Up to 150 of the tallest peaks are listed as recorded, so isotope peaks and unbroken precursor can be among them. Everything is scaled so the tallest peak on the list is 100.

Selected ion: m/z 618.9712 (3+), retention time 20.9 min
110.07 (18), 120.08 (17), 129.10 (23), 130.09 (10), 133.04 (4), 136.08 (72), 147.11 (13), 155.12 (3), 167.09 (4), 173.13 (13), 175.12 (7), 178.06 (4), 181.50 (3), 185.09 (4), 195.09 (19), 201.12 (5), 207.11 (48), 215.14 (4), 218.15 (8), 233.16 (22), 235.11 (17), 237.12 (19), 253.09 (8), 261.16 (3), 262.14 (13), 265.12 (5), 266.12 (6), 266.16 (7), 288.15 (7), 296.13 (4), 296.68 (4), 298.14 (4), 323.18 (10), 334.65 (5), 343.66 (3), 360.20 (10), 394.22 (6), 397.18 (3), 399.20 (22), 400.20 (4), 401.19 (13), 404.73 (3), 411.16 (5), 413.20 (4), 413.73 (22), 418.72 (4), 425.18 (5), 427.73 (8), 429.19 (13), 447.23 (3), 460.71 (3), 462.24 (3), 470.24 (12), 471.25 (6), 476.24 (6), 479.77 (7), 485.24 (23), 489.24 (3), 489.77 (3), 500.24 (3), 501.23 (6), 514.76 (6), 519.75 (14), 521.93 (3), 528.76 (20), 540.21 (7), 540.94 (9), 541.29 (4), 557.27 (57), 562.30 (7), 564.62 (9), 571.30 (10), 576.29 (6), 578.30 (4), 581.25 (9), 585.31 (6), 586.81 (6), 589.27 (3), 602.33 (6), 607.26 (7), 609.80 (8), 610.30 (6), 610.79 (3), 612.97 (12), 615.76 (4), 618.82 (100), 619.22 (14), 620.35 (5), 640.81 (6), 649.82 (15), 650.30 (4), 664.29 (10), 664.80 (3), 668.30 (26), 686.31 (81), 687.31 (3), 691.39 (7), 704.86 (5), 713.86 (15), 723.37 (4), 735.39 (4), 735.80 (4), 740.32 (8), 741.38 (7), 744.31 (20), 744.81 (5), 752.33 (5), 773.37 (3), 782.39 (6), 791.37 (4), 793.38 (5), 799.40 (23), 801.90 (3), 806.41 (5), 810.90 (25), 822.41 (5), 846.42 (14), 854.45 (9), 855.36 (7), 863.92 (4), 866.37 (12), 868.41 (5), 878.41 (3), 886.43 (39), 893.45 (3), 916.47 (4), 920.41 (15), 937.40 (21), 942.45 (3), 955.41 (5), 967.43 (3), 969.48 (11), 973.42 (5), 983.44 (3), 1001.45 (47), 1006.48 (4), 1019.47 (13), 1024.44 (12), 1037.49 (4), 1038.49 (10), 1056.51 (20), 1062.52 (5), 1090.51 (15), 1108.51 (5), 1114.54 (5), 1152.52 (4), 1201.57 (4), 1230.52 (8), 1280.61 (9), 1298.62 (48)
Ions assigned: y6 (686.31), imm(Y) (136.08), a2 (207.11), y9 (1001.45), y8 (886.43), y6-H2O (668.30), y15^2+ (810.90), y7 (799.40), y1-H2O (129.10), b9^2+ (485.24), y3 (399.20), b10 (1056.51), b10^2+ (528.76), int(GH) (195.09), imm(H) (110.07), b2 (235.11), y13^2+ (713.86), b12^2+ (649.82), y16^2+ (846.42), b10-H2O^2+ (519.75), int(SI-CO) (173.13), b4 (429.19), a4 (401.19), y2 (262.14), y1 (147.11), p-H2O^3+ (612.97), y4 (470.24), b9 (969.48), int(GHK) (323.18), b10-H2O (1038.49), y1-NH3 (130.09), y15^3+ (540.94), y16^3+ (564.62), b8 (854.45), b8^2+ (427.73), int(HD) (253.09), int(HK) (266.16), b11-H2O^2+ (576.29), int(AGH) (266.12), y14^2+ (782.39), int(AGHK) (394.22), b9-H2O^2+ (476.24), b11^2+ (585.31), y9^2+ (501.23), y8-H2O (868.41), int(SI) (201.12), y6-H2O^2+ (334.65), y13-H2O^2+ (704.86), int(ESAH) (425.18), y10 (1114.54), int(SAHD) (411.16), y11 (1201.57), b8-H2O^2+ (418.72), int(GH-CO) (167.09), int(SAH) (296.13), int(PSID) (413.20), y3 13C (400.20), int(PS) (185.09), y6^2+ (343.66), y15-H2O^2+ (801.90), y14^3+ (521.93), int(PSIDS) (500.24), y6 13C (687.31), y9-H2O (983.44)
Peptide call: YAGHKPSIDSIESAHDK
Confidence in the match: very high
PTMs: none | Calculated monoisotopic mass: 1853.8908 Da | Precursor error: +0.5 ppm | Share of listed intensity explained: 54% | From protein: Protein CHAPERONE-LIKE PROTEIN OF POR1, chloroplastic (KIW84_042961, A0A9D4XCA9) | Location: 119-135 | Protein's organism: Pisum sativum | Measured neutral mass: 1853.892 Da
Looks chimeric with: YDQLRDEVAK [z=2] - y2 (218.15), b6 (791.37), b7 (920.41), b8 (1019.47), b9 (1090.51)

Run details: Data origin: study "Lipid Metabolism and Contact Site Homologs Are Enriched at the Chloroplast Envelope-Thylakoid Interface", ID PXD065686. The sample material stems from Lathyrus oleraceus. Experimental condition: material: chloroplast membrane fraction; extract: sucrose gradient membrane fraction, in-gel tryptic digest. enzyme=trypsin. Tandem mass spectra were obtained on Orbitrap Eclipse.